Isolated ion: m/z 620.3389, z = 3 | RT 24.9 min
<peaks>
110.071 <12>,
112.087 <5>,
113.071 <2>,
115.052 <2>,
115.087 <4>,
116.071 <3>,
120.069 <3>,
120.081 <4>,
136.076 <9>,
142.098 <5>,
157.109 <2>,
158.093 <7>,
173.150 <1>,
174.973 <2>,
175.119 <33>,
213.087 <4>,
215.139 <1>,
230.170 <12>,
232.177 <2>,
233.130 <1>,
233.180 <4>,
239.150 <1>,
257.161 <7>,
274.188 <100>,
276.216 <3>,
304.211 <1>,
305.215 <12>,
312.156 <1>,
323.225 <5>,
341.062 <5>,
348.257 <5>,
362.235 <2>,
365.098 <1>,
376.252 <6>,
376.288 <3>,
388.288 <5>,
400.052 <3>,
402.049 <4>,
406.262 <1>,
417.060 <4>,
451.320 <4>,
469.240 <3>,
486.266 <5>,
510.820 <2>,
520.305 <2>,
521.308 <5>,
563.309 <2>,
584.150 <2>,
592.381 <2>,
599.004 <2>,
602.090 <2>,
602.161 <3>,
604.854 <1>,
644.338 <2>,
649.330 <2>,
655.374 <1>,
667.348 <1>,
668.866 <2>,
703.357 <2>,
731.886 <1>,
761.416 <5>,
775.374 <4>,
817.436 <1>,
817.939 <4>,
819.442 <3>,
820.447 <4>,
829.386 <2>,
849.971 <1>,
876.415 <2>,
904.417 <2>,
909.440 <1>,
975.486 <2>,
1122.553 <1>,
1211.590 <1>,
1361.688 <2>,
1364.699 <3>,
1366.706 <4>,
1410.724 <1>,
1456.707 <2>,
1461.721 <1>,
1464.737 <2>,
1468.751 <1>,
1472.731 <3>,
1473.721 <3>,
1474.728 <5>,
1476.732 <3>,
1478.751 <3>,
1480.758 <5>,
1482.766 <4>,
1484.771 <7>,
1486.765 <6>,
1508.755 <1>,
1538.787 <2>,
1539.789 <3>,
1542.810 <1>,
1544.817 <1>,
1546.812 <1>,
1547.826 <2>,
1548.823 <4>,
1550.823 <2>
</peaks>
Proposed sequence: (tmtpro)-AM(ox)K(tmtpro)EMGTPDVR
Conf.: high, 99%
PTMs: a TMTpro tag on the N-terminus, oxidation on M2 and a TMTpro tag on K3
Elemental formula: C66[13C]14H137N17[15N]4O24S2
Share of listed intensity explained: 45%
Backbone bonds with an ion: 8 of 10
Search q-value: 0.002
Specificity: one end was not made by the enzyme
Order not shown by the fragments: G6-T7, P8-D9
Matched peaks: 112.087 immonium R-NH3, 157.109 y1-H2O, 158.093 y1-NH3, 175.119 y1, 257.161 y2-NH3, 274.188 y2, 305.215 tag ion, 312.156 int. PDV, 348.257 a1, 376.252 b1, 469.240 y4-NH3, 486.266 y4, 599.004 precursor-CH4SO 3+, 644.338 y6, 668.866 y9 2+, 775.374 y7, 904.417 y8

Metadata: The specimen is from Homo sapiens. Recorded for this sample: strain: LNCaP; material: nuclear lysate. Proteolysis was carried out with trypsin. Run on Orbitrap Exploris 480, fragmented with HCD.